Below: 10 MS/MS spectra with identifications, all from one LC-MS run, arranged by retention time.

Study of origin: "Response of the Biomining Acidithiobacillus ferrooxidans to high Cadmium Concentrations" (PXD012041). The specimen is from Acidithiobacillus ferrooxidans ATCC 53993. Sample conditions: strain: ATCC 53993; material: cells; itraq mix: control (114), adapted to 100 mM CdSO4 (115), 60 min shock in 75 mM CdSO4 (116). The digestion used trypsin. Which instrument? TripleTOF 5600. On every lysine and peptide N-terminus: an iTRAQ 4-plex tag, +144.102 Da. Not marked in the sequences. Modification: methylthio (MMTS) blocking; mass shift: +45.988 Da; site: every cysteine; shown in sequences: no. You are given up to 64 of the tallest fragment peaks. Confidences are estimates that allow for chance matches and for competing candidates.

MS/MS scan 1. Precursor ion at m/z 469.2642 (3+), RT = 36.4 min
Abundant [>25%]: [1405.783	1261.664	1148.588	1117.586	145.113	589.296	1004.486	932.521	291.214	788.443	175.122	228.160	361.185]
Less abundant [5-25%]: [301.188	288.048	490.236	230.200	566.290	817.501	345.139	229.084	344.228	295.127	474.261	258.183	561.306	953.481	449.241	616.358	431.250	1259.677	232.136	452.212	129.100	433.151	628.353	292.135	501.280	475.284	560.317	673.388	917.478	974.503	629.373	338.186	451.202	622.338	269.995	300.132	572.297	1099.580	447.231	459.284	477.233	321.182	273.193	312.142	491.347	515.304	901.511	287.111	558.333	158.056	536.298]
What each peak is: 230.200 -> a1, 361.185 -> y3, 431.250 -> y6++, 474.261 -> b3, 566.290 -> y9-NH3++, 589.296 -> y5, 817.501 -> b5, 932.521 -> y7, 1148.588 -> y9, 1405.783 -> precursor
Rank 1: LSEAKVEGER
Est. probability: 99%
Mods: only the fixed ones
Bond coverage: 5 of 9
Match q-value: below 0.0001
Taxon: Acidithiobacillus ferrooxidans
Precursor neutral mass: 1404.771 Da

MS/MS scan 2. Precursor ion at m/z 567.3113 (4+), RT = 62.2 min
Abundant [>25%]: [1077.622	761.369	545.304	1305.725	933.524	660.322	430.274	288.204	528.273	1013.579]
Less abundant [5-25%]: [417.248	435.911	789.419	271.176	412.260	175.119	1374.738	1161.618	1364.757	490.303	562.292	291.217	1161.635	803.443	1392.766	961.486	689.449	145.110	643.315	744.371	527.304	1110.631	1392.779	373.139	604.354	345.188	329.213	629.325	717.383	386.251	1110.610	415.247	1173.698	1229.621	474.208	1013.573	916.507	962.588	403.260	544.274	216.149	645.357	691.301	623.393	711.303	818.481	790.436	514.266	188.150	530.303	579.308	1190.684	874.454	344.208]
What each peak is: 175.119 -> y1, 271.176 -> y2-NH3, 288.204 -> y2, 417.248 -> y3, 435.911 -> b8+++, 527.304 -> y4-H2O, 528.273 -> y4-NH3, 530.303 -> b6-H2O++, 545.304 -> y4, 643.315 -> y5-NH3, 660.322 -> y5, 761.369 -> y6, 874.454 -> y7, 916.507 -> b13-H2O++, 961.486 -> y8, 962.588 -> b5, 1077.622 -> b6, 1173.698 -> b7-NH3, 1190.684 -> b7, 1305.725 -> b8, 1364.757 -> a9, 1374.738 -> b9-H2O, 1392.766 -> b9
Rank 1: SGKKEDLDSLTDQEIR
Est. probability: 99%
Mods: only the fixed ones
Bond coverage: 11 of 15
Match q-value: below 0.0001
Taxon: Acidithiobacillus ferrooxidans
Precursor neutral mass: 2265.216 Da

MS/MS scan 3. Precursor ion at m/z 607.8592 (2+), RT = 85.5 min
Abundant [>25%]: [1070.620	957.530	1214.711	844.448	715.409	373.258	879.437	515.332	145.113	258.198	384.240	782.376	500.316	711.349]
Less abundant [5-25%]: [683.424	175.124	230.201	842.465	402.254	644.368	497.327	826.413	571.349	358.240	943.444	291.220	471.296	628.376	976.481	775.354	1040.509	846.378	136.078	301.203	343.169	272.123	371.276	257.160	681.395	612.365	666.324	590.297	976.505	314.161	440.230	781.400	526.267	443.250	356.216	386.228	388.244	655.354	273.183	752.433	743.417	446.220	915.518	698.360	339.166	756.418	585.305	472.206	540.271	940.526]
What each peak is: 230.201 -> a1, 257.160 -> y2-NH3, 258.198 -> b1, 272.123 -> internal-GVD, 371.276 -> b2, 373.258 -> y3, 500.316 -> b3, 571.349 -> b4, 628.376 -> b5, 644.368 -> y6, 715.409 -> y7, 842.465 -> b7, 844.448 -> y8, 957.530 -> y9, 1214.711 -> precursor
Rank 1: LIEAGVDVVR
Est. probability: 99%
Mods: only the fixed ones
Bond coverage: 6 of 9
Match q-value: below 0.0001
Precursor neutral mass: 1213.704 Da

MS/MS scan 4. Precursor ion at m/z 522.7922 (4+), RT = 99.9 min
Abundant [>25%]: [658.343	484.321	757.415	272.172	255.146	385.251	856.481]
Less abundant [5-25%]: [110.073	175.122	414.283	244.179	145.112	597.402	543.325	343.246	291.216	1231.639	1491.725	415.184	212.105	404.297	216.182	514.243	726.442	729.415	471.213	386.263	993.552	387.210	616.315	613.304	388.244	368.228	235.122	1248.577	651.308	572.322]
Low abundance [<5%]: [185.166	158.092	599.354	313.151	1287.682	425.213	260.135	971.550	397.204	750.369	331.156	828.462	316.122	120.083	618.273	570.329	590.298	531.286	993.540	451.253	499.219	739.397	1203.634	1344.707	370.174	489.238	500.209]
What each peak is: 110.073 -> immonium H, 158.092 -> y1-NH3, 175.122 -> y1, 216.182 -> a1, 244.179 -> b1, 255.146 -> y2-NH3, 272.172 -> y2, 313.151 -> internal-PNT, 343.246 -> b2, 368.228 -> y3-NH3, 385.251 -> y3, 414.283 -> b3, 415.184 -> internal-VAED, 484.321 -> y4, 543.325 -> b4, 597.402 -> y5, 658.343 -> b5, 726.442 -> y6, 739.397 -> b6-H2O, 757.415 -> b6, 856.481 -> b7, 993.552 -> b8, 1287.682 -> b11-H2O, 1344.707 -> b12-H2O
Rank 1: VVAEDVVHPNTGEIVIPR
Est. probability: 99%
Mods: only the fixed ones
Bond coverage: 14 of 17
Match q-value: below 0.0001
Taxon: Acidithiobacillus ferrooxidans
Precursor neutral mass: 2087.140 Da

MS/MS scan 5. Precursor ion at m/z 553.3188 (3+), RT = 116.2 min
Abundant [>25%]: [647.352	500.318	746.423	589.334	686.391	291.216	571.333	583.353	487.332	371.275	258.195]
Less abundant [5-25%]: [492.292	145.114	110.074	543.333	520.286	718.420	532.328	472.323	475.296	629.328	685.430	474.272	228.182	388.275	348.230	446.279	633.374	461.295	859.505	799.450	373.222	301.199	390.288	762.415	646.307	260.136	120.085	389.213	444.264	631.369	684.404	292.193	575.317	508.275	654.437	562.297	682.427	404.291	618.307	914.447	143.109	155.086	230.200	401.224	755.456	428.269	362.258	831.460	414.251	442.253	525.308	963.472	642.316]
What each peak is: 230.200 -> a1, 258.195 -> b1, 371.275 -> b2, 388.275 -> y2, 472.323 -> a3, 475.296 -> y3, 500.318 -> b3, 532.328 -> y4, 571.333 -> y5-H2O, 583.353 -> b4-CH4SO, 589.334 -> y5, 647.352 -> b4, 682.427 -> b5-CH4SO, 686.391 -> y6, 746.423 -> b5, 859.505 -> b6
Rank 1: LLEM(ox)VILPGGSKP
Est. probability: 90%
Mods: oxidation on M4
Bond coverage: 11 of 12
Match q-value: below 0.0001
Taxon: Acidithiobacillus ferrooxidans
Precursor neutral mass: 1656.935 Da
Probable second peptide in the scan: DLFLESNPIPVK, charge 3, m/z 553.99; its peaks: 291.216 -> y1, 373.222 -> b2, 487.332 -> y3, 520.286 -> b3, 633.374 -> b4, 762.415 -> b5

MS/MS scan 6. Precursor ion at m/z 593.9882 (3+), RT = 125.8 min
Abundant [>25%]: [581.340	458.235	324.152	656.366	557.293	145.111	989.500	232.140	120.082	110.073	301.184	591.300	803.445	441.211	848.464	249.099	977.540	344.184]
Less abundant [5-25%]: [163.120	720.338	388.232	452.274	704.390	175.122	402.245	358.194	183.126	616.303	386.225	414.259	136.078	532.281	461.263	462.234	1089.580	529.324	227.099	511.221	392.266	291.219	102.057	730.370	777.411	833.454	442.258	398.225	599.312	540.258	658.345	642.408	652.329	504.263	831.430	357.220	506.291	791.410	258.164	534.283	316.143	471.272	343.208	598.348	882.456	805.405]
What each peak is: 120.082 -> immonium F, 175.122 -> y1, 232.140 -> y2, 324.152 -> internal-PPE, 441.211 -> y4-NH3, 458.235 -> y4, 581.340 -> b4, 656.366 -> y6, 803.445 -> y7, 977.540 -> b8, 989.500 -> y9
Rank 1: IPPEPLGEFVVPEGR
Est. probability: 99%
Mods: only the fixed ones
Bond coverage: 7 of 14
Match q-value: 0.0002
Taxon: Acidithiobacillus ferrooxidans
Precursor neutral mass: 1778.943 Da

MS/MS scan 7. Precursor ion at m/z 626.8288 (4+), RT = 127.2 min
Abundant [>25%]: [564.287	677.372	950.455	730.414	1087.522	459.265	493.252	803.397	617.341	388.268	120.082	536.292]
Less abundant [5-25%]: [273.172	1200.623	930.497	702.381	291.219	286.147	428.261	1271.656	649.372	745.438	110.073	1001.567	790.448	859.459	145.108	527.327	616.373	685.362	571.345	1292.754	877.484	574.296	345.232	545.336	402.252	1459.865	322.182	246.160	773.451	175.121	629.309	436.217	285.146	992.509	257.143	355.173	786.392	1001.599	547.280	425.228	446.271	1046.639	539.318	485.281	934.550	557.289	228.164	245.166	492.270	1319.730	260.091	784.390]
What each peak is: 110.073 -> immonium H, 120.082 -> immonium F, 145.108 -> tag ion, 175.121 -> y1, 273.172 -> b1, 286.147 -> y2-NH3, 402.252 -> y3, 459.265 -> y4, 493.252 -> b3, 536.292 -> a4, 564.287 -> b4, 574.296 -> y5, 677.372 -> b5, 790.448 -> b6, 803.397 -> y7, 950.455 -> y8, 1087.522 -> y9, 1200.623 -> y10, 1271.656 -> y11
Rank 1: QYGALLASDGLALHFTQDGVQR
Est. probability: 99%
Mods: only the fixed ones
Bond coverage: 14 of 21
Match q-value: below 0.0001
Taxon: Acidithiobacillus ferrooxidans
Precursor neutral mass: 2503.286 Da

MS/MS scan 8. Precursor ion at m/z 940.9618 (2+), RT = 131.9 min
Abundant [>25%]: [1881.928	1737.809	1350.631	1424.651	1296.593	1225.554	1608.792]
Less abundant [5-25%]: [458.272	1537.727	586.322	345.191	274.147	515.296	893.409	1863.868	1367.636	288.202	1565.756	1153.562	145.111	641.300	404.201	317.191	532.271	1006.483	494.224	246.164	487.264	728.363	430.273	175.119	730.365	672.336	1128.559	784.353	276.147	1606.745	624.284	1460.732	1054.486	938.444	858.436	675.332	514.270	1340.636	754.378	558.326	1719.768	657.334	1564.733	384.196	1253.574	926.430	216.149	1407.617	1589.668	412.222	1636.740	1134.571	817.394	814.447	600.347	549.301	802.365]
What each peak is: 175.119 -> y1, 216.149 -> b1, 288.202 -> y2, 317.191 -> b2, 657.334 -> y6-H2O, 675.332 -> y6, 858.436 -> b6-NH3, 893.409 -> y8, 1006.483 -> y9, 1153.562 -> y10, 1460.732 -> b12-H2O, 1564.733 -> y13
Rank 1: ATPQWFISMSANDLR
Est. probability: 90%
Mods: only the fixed ones
Bond coverage: 8 of 14
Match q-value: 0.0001
Taxon: Acidithiobacillus ferrooxidans
Precursor neutral mass: 1879.909 Da
Probable second peptide in the scan: EALGAAGNNWLFFGDR, charge 2, m/z 941.46; its peaks: 458.272 -> b3, 641.300 -> y5, 754.378 -> y6, 1367.636 -> y12, 1608.792 -> y15

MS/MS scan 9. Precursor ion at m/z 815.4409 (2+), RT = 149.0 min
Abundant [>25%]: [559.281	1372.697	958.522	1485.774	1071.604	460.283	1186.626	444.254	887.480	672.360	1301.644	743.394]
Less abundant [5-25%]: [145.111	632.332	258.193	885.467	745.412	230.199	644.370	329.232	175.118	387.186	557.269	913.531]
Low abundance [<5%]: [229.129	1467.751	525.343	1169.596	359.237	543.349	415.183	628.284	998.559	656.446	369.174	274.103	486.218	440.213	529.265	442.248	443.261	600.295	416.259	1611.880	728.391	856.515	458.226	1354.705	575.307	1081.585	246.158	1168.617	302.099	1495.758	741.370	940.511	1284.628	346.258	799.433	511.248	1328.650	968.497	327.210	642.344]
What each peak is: 175.118 -> y1, 229.129 -> y2-NH3, 230.199 -> a1, 246.158 -> y2, 258.193 -> b1, 274.103 -> internal-GDT, 329.232 -> b2, 359.237 -> y3, 387.186 -> internal-IGDT, 416.259 -> a3, 443.261 -> y4-NH3, 444.254 -> b3, 460.283 -> y4, 559.281 -> b4, 575.307 -> y5, 632.332 -> y6, 644.370 -> a5, 672.360 -> b5, 728.391 -> y7-NH3, 743.394 -> b6, 745.412 -> y7, 799.433 -> y8-NH3, 885.467 -> b8, 887.480 -> y9, 940.511 -> y10-H2O, 958.522 -> y10, 998.559 -> b9, 1071.604 -> y11, 1168.617 -> y12-H2O, 1169.596 -> y12-NH3, 1186.626 -> y12, 1284.628 -> y13-NH3, 1301.644 -> y13, 1354.705 -> y14-H2O, 1372.697 -> y14
Rank 1: IADDIAAAIGDTIAR
Est. probability: 99%
Mods: only the fixed ones
Bond coverage: 13 of 14
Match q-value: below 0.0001
Taxon: Acidithiobacillus ferrooxidans
Precursor neutral mass: 1628.867 Da

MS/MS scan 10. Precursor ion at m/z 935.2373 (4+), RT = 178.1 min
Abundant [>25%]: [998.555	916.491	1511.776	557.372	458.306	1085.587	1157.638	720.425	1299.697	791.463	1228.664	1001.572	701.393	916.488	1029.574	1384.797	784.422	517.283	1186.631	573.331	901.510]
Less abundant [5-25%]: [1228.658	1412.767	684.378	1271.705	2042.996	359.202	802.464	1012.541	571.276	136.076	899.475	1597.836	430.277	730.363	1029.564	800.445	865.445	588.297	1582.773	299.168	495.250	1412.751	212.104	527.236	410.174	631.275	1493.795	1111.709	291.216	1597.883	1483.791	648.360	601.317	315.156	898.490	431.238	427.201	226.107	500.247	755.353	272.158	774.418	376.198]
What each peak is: 212.104 -> internal-PN, 299.168 -> internal-IAN, 359.202 -> y3, 500.247 -> b3-NH3, 517.283 -> b3, 573.331 -> y5, 684.378 -> b5-NH3, 701.393 -> b5, 800.445 -> y7, 802.464 -> b6, 898.490 -> b7-H2O, 899.475 -> b7-NH3, 901.510 -> y8, 916.491 -> b7, 998.555 -> y9, 1012.541 -> b8-NH3, 1029.574 -> b8, 1085.587 -> y10, 1157.638 -> b9, 1186.631 -> y11, 1228.664 -> b10, 1271.705 -> a11, 1299.697 -> b11, 1384.797 -> a12, 1412.767 -> b12, 1511.776 -> y14, 1597.883 -> b14, 2042.996 -> b18
Rank 1: RTDALTNIQAAIANMENALAPNNTSPTVQTLSPR
Est. probability: 90%
Mods: only the fixed ones
Bond coverage: 19 of 33
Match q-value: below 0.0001
Taxon: Acidithiobacillus ferrooxidans
Precursor neutral mass: 3736.920 Da